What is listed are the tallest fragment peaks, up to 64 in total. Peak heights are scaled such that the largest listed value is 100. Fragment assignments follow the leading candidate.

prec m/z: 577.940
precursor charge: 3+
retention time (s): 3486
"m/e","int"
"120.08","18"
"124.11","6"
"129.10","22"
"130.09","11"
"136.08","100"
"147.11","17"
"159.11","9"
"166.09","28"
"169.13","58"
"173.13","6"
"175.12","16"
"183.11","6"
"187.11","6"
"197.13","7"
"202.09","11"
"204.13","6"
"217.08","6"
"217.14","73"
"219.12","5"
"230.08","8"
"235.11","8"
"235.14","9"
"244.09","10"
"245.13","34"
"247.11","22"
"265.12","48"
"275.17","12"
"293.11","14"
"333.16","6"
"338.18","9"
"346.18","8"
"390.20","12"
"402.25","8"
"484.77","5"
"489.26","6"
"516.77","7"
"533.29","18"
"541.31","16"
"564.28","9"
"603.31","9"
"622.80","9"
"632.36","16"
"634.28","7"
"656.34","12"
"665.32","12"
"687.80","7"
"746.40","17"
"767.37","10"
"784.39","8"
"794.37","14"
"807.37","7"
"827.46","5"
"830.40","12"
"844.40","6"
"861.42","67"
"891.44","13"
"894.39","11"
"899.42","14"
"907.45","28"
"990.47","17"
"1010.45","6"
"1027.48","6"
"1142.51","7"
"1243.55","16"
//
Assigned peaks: [(217.14, "a2"), (245.13, "b2"), (129.10, "y1-H2O"), (147.11, "y1"), (1243.55, "y11"), (541.31, "y5"), (899.42, "y8"), (656.34, "y6"), (130.09, "y1-NH3"), (767.37, "y7-NH3"), (338.18, "internal SHI"), (346.18, "internal IMT"), (784.39, "y7"), (1142.51, "y10"), (687.80, "y12²⁺"), (1010.45, "y9-NH3"), (1027.48, "y9")]
Candidates, best first:
- IMIMTDQDQDGSHIK | 0.99
Modifications: none; Molecular formula: C71H118N20O26S2; Theoretical neutral mass: 1730.7968 Da; Share of listed intensity explained: 27%; Backbone bonds with an ion: 10 of 14; Measured neutral mass: 1730.798 Da

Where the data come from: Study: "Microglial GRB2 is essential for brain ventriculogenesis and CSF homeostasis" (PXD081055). Source organism: Mus musculus. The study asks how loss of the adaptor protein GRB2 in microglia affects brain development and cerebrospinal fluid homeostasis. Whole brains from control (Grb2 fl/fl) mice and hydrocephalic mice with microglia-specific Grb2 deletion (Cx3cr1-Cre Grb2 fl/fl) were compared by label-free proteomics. Sample conditions: material: whole brain; genotype: microglia-specific Grb2 knockout (Cx3cr1-Cre Grb2 fl/fl); health: hydrocephalus. Peptides were produced with trypsin as the protease. Instrument = Q Exactive Plus; fragmentation = HCD.